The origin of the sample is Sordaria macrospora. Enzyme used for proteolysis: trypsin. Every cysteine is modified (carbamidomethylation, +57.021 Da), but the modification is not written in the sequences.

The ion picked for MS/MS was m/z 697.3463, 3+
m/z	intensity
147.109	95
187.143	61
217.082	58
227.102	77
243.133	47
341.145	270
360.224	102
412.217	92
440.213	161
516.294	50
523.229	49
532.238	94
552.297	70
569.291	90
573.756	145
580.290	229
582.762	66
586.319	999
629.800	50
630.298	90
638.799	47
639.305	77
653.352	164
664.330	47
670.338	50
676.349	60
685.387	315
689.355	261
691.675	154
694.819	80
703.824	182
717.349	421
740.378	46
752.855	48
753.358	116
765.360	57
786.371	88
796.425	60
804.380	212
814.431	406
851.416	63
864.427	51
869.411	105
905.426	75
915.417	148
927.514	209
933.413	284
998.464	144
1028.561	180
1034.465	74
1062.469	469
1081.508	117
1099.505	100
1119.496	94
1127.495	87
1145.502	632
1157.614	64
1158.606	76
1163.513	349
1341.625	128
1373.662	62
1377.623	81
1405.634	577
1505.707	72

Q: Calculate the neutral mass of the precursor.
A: Evaluating 3 × (m/z − 1.00728) gives 2089.017 Da.

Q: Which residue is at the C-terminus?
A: K (lysine).

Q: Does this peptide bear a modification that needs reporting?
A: Yes, oxidation on M1.

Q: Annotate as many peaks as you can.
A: 360.224 (y3+ +NVK) | 586.319 (y5+ +PE) | 685.387 (y6+ +V) | 814.431 (y7+ +E) | 927.514 (y8+ +L) | 1028.561 (y9+ +T) | 1157.614 (y10+ +E) | 580.290 (b4+) | 717.349 (b5+ +H) | 804.380 (b6+ +S) | 1062.469 (b8+ +EE) | 1163.513 (b9+ +T) | 638.799 (b10++ +L) | 1405.634 (b11+ +E) | 752.855 (b12++ +V) | 569.291 (y5-NH3+) | 796.425 (y7-H2O+) | 516.294 (b4-CH4SO+) | 653.352 (b5-CH4SO+) | 740.378 (b6-CH4SO+) | 786.371 (b6-H2O+) | 915.417 (b7-H2O+) | 998.464 (b8-CH4SO+) | 523.229 (b8-NH3++) | 1145.502 (b9-H2O+) | 629.800 (b10-H2O++) | 552.297 (a4+) | 689.355 (a5+) | 1034.465 (a8+) | 691.675 (prec-NH3+++) | 217.082 (internal SE) | 227.102 (internal PE) | 243.133 (internal LE) | 341.145 (internal PEN) | 440.213 (internal VPEN)

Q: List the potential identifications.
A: M[+15.9949]RYIHSEETLEVPENVK
Confidence: 99%

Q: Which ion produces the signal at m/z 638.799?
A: The ion b10++ accounts for m/z 638.799: the first 10 residues (MRYIHSEETL), charge 2+.